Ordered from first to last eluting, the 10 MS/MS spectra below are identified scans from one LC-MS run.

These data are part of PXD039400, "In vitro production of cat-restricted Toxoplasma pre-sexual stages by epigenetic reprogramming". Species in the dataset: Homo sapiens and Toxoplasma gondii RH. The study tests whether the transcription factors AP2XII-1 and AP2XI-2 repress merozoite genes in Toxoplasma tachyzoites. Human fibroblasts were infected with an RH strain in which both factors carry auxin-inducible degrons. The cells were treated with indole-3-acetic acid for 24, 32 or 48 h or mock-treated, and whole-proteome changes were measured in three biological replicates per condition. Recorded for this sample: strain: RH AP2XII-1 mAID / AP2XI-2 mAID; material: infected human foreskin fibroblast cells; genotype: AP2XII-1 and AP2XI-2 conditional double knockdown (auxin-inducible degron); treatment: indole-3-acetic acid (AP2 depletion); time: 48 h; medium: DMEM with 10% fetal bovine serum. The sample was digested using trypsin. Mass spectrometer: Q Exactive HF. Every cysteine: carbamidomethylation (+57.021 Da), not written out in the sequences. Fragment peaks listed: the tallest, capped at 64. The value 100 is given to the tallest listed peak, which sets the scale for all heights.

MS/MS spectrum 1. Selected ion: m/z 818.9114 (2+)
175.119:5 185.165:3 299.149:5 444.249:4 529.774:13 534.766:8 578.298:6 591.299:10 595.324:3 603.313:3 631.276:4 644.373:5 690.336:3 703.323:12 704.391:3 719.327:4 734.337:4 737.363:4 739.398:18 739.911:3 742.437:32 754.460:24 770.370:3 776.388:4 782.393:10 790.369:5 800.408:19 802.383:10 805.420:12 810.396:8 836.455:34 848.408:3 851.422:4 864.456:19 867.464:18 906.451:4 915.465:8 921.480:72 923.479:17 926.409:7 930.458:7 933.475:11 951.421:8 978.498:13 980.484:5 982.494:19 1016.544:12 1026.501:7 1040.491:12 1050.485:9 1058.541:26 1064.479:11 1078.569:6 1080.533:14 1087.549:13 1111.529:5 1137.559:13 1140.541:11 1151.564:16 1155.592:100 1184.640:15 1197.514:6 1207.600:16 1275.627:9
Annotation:
mz,ion
185.165,a2
591.299,y5
704.391,y6
805.420,y7
810.396,parent-NH3²⁺
915.465,y8-H2O
933.475,y8
1080.533,y9
1151.564,y10
Best hit: LVSDAAM[+15.9949]QTLSVEEK
Match confidence: highly likely
Intensity explained: 11%
Backbone bonds with an ion: 6 of 14
Stretches of unproven order: L1-A5, S11-K15

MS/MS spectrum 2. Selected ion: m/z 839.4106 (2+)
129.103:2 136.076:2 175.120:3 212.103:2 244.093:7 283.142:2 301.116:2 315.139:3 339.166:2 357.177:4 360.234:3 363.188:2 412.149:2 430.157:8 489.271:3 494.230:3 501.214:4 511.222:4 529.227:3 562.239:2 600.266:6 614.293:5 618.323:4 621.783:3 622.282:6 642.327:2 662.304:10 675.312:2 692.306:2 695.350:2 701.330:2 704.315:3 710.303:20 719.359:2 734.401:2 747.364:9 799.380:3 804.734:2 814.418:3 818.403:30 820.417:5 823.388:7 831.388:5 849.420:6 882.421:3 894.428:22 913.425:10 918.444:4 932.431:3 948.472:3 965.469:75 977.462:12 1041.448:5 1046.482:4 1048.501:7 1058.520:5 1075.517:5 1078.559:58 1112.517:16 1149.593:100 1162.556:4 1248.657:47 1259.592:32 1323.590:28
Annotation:
mz,ion
175.120,y1
244.093,b3
301.116,b4
357.177,int(GEVA)
360.234,y3
412.149,b5-H2O
430.157,b5
511.222,b6-H2O
529.227,b6
600.266,b7
618.323,y5
747.364,y6
818.403,y7
965.469,y8
1078.559,y9
1149.593,y10
1248.657,y11
Best hit: DAGGEVALFAEEEGKR
Match confidence: almost certain
Intensity explained: 56%
Backbone bonds with an ion: 11 of 15
Stretches of unproven order: D1-G3, G14-K15

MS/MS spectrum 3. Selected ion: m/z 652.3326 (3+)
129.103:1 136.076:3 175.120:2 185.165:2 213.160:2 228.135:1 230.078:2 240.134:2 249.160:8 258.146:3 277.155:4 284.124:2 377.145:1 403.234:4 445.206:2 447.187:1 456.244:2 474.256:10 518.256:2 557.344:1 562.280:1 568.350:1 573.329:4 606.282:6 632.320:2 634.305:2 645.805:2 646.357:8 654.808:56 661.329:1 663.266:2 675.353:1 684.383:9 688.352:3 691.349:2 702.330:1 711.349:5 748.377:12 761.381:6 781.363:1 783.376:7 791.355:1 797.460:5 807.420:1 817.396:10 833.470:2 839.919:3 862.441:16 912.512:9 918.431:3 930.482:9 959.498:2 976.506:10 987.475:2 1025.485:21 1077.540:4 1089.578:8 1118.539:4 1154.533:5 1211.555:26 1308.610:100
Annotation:
mz,ion
136.076,Imm-Y
175.120,y1
240.134,int(IGS-H2O)
249.160,a2
258.146,int(IGS)
277.155,b2
284.124,int(PGE)
403.234,y3
447.187,int(PGEY)
518.256,y4
606.282,y10²⁺
645.805,y11-H2O²⁺
646.357,y5
654.808,y11²⁺
663.266,int(PGEYTD)
711.349,y12²⁺
761.381,y6
783.376,y14²⁺
839.919,y15²⁺
1025.485,y8
1154.533,y9
1211.555,y10
1308.610,y11
Best hit: IYIGSLPGEYTDKDVER
Match confidence: almost certain
Intensity explained: 65%
Backbone bonds with an ion: 12 of 16
Stretches of unproven order: I1-Y2, G4-S5, Y10-T11, V15-E16

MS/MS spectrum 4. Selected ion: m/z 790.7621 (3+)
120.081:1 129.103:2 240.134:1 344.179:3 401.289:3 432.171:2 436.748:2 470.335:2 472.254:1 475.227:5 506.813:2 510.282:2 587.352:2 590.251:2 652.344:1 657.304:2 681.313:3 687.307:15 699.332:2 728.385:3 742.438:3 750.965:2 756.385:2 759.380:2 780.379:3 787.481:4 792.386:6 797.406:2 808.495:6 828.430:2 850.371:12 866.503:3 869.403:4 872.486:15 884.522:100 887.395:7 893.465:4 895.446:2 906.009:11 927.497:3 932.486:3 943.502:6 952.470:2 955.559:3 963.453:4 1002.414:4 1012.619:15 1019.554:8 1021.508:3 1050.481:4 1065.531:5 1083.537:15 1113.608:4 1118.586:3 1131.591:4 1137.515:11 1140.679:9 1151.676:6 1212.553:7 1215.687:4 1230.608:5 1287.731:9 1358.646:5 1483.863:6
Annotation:
mz,ion
120.081,Imm-F
401.289,y3
432.171,b5
472.254,int(PVFQ)
506.813,y9²⁺
587.352,y5
742.438,y13²⁺
866.503,y8-H2O
869.403,b9-H2O
884.522,y8
906.009,y16²⁺
1012.619,y9
1065.531,b11-H2O
1083.537,b11
1140.679,y10
1230.608,b12
1287.731,y11
1483.863,y13
Best hit: TSAGDKPETPVFQKPTVADLLR
Match confidence: highly likely
Intensity explained: 49%
Backbone bonds with an ion: 9 of 21
Stretches of unproven order: T1-D5, P7-T9, P10-V11, P15-V17, A18-D19, L20-R22
Likely interfering peptide: LKPDTPYTITVSSLYPDGEGGR [z=3] - y5 475.227, y6 590.251, y7 687.307, y8 850.371, y9 963.453, y10 1050.481, y11 1137.515

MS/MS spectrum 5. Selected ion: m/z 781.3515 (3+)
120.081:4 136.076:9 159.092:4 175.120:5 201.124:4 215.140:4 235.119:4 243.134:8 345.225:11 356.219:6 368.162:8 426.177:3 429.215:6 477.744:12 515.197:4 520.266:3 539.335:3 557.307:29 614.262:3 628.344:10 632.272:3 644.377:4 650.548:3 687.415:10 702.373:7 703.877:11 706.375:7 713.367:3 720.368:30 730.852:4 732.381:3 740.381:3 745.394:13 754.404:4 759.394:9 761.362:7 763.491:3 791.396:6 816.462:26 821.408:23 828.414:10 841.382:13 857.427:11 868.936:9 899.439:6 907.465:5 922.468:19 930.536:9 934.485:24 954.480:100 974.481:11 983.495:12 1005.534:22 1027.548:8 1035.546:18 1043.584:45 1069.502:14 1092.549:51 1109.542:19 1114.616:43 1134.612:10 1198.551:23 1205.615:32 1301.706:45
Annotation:
mz,ion
120.081,Imm-F
136.076,Imm-Y
175.120,y1
345.225,y3
368.162,b3
429.215,y7²⁺
477.744,y8²⁺
515.197,b4
557.307,y5
720.368,y6
730.852,y12²⁺
857.427,y7
954.480,y8
1069.502,y9
1198.551,y10
Best hit: FGYM[+15.9949]FGYYVEDPHYPDGIR
Match confidence: almost certain
Intensity explained: 31%
Backbone bonds with an ion: 11 of 18
Stretches of unproven order: F1-Y3, F5-Y7, Y8-V9, P15-D16, G17-I18

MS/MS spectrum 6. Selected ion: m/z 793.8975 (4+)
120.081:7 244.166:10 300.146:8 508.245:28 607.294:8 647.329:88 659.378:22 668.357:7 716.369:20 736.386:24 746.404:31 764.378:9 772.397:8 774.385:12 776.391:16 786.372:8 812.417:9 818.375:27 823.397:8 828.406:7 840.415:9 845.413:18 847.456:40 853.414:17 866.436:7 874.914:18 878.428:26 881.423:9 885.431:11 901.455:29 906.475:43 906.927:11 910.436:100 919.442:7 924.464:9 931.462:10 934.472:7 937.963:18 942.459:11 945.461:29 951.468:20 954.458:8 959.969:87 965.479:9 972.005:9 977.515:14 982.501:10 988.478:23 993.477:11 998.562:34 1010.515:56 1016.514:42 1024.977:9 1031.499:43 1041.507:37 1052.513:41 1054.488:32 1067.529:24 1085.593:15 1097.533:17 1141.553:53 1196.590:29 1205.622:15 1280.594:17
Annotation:
mz,ion
244.166,y2
607.294,b17³⁺
659.378,y7
668.357,y13-H2O²⁺
746.404,y8
818.375,b15²⁺
847.456,y9
874.914,b16²⁺
910.436,b17²⁺
959.969,b18²⁺
1010.515,y10
1016.514,b19²⁺
1141.553,y11
Best hit: ASM[+15.9949]ENQPHSKPLPSDIAVIMYTSGSTGLPK
Match confidence: highly likely
Intensity explained: 35%
Backbone bonds with an ion: 10 of 29
Stretches of unproven order: A1-D15, G24-L28, P29-K30

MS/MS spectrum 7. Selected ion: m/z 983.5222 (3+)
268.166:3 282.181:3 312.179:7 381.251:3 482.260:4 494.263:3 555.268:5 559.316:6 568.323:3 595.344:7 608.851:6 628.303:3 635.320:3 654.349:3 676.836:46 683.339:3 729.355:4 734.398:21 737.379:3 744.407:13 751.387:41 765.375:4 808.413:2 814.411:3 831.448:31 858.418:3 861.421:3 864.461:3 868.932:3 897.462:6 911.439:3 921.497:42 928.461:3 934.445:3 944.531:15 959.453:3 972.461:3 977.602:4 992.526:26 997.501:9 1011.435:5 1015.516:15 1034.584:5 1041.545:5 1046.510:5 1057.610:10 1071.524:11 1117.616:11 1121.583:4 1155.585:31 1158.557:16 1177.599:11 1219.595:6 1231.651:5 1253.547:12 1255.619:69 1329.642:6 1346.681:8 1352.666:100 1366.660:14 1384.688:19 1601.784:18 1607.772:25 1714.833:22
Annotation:
mz,ion
268.166,int(PAV)
282.181,b3
312.179,y2
381.251,b4
482.260,int(PAVVD)
555.268,y4
595.344,b6
751.387,y6
814.411,y15²⁺
864.461,y7
921.497,b10
992.526,y9
1034.584,b11
1041.545,y20-NH3²⁺
1117.616,b12-H2O
1155.585,y10
1177.599,y23²⁺
1366.660,y12-H2O
1384.688,y12
1714.833,y16
Best hit: LPAVVDPASALTVSGSVQTYAGLPVQDHR
Match confidence: almost certain
Intensity explained: 34%
Backbone bonds with an ion: 14 of 28
Stretches of unproven order: L1-A3, V5-D6, P7-A10, T12-V13, G15-V17, Q18-T19, A21-G22, P24-V25, Q26-D27, H28-R29

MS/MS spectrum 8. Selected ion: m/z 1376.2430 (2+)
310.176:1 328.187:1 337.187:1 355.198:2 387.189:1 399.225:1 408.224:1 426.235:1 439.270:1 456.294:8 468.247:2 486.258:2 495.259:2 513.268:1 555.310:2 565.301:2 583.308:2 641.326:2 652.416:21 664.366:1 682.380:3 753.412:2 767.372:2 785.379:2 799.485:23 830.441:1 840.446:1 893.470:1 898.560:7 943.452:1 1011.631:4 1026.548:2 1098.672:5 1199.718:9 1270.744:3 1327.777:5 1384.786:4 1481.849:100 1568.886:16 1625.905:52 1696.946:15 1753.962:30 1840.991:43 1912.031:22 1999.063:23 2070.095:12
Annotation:
mz,ion
310.176,b3-H2O
328.187,b3
355.198,int(VASP)
399.225,b4
426.235,int(PVASA)
439.270,y4-NH3
456.294,y4
468.247,b5-H2O
486.258,b5
513.268,int(PVASAS)
565.301,b6-H2O
583.308,b6
652.416,y6
664.366,b7-H2O
682.380,b7
753.412,b8
799.485,y7
840.446,b9
893.470,b10-H2O
898.560,y8
1011.631,y9
1026.548,y23-H2O²⁺
1098.672,y10
1199.718,y11
1270.744,y12
1327.777,y13
1384.786,y14
1481.849,y15
1568.886,y16
1625.905,y17
1696.946,y18
1753.962,y19
1840.991,y20
1912.031,y21
1999.063,y22
2070.095,y23
Best hit: EVVASPVASASGAGSPGGATSLVFPVPIAR
Match confidence: almost certain
Intensity explained: 97%
Backbone bonds with an ion: 23 of 29
Stretches of unproven order: E1-V3, P25-V26, P27-R30

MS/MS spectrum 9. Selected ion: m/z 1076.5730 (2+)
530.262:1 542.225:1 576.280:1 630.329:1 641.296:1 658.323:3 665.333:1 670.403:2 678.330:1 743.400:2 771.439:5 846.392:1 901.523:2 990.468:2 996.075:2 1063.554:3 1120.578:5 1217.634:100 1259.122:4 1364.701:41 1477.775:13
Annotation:
mz,ion
530.262,b5-NH3
658.323,b6-NH3
670.403,y5
771.439,y6
1063.554,y8
1120.578,y9
1217.634,y10
1364.701,y11
1477.775,y12
Best hit: VIGYNQLFPGYETPLWVR
Match confidence: highly likely
Intensity explained: 90%
Backbone bonds with an ion: 7 of 17
Stretches of unproven order: V1-Q6, Y11-E12, P14-R18

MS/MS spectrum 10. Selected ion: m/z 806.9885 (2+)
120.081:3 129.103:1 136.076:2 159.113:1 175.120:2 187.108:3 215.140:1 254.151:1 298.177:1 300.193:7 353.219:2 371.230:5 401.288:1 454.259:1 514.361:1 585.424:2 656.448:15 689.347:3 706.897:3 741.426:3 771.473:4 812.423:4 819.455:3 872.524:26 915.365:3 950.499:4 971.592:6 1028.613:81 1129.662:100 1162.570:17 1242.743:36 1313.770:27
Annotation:
mz,ion
159.113,a2
175.120,y1
187.108,b2
215.140,int(LT)
300.193,b3
353.219,b4-H2O
371.230,b4
401.288,y3
656.448,y6
771.473,y7
872.524,y8
971.592,y9
1028.613,y10
1129.662,y11
1242.743,y12
Best hit: SVLALTGVTDAALLLR
Match confidence: almost certain
Intensity explained: 79%
Backbone bonds with an ion: 11 of 15
Stretches of unproven order: S1-V2, A11-L13